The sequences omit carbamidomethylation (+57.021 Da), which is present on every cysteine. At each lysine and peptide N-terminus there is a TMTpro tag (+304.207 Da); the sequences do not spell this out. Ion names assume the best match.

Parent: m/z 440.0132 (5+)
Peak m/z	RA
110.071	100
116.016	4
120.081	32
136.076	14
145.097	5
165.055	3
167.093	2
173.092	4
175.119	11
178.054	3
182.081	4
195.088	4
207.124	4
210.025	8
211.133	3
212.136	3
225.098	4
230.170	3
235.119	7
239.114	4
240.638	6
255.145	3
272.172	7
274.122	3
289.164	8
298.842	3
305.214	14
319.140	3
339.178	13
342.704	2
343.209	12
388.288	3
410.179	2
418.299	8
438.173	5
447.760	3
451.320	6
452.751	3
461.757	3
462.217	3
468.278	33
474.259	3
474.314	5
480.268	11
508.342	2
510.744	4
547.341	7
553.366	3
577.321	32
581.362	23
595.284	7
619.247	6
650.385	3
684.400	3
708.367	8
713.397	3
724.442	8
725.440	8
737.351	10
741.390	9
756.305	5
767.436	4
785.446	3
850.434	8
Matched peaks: 110.071 imm H, 120.081 imm F, 136.076 imm Y, 182.081 y_1+, 305.214 whole tag, 319.140 y_2+, 342.704 b_3++, 418.299 b_1+, 452.751 b_5-H2O++, 461.757 b_5++, 547.341 b_2+, 619.247 y_6+, 684.400 b_3+, 756.305 y_7+, 767.436 b_4-H2O+, 785.446 b_4+
Top hit: LEHTHFFSHHGEGGHY
Probability: 95%
PTMs: only the fixed ones
Formula: C94[13C]7H135N27[15N]2O27
Mass error: +1.7 ppm
Intensity explained: 39%
Bonds covered: 9 of 15
Precursor neutral mass: 2195.030 Da

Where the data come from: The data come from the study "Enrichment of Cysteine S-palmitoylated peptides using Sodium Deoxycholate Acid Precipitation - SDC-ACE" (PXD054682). Organisms in this study: Acyrthosiphon pisum and Mus musculus. Sample details: material: tissue membrane protein fraction (pooled TMT mix of six tissues); tmt channels: kidney, heart, brain, liver, brown adipose tissue, white adipose tissue (2 replicates each), tissue mixture; extract: SDC-ACE enriched de-palmitoylated peptides; method: TMTpro labelling, high pH RP fractionation, Orbitrap Exploris 480, HCD; fraction: high pH fraction 04. The protein sample was treated with trypsin for digestion. Precursors were fragmented using HCD.